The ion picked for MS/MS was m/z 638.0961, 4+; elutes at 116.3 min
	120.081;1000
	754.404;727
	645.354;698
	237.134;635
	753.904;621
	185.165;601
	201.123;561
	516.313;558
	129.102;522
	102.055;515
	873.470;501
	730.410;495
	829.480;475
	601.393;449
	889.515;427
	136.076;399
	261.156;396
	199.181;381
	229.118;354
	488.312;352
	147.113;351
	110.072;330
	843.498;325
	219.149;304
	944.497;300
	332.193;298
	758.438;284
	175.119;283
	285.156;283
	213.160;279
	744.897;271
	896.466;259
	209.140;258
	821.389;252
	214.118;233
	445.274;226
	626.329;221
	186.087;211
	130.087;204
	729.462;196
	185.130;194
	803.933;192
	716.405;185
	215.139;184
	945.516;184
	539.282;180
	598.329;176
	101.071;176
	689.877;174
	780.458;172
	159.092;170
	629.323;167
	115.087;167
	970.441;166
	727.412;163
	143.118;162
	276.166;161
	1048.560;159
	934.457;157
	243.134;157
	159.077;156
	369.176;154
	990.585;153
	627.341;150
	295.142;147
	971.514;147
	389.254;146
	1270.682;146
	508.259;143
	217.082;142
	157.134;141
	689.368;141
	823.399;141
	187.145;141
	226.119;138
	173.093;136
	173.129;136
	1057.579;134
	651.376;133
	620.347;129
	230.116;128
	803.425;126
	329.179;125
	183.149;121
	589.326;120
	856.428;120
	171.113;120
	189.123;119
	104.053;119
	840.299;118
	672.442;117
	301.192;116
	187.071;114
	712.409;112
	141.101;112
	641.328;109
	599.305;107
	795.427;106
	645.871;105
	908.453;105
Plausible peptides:
#1 HVFLEKPPGATLSEVADLEALANK [confident, 99%]
Chemical formula: C115H185N29O36 | Error: +0.6 ppm | Bond coverage: 15 of 23 | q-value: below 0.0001 | Measured neutral mass: 2548.355 Da
Assigned peaks:
  102.055 imm(E)
  110.072 imm(H)
  120.081 imm(F)
  129.102 y1-H2O
  130.087 y1-NH3
  147.113 y1
  209.140 a2
  226.119 internal PGA
  237.134 b2
  261.156 y2
  332.193 y3
  445.274 y4
  516.313 y5
  589.326 b11++
  626.329 b5
  627.341 y6-H2O
  645.354 y6
  645.871 b12++
  689.368 b13++
  744.897 b14-H2O++
  753.904 b14++
  754.404 b14++ isotope
  758.438 y7
  803.425 b15++
  803.933 b15++ isotope
  856.428 y8-NH3
  873.470 y8
  896.466 b17++
  944.497 y9

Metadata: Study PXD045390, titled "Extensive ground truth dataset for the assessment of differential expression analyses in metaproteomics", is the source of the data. The digest was prepared with trypsin. Peptides were fragmented with HCD and the spectra were recorded on Orbitrap Exploris 480.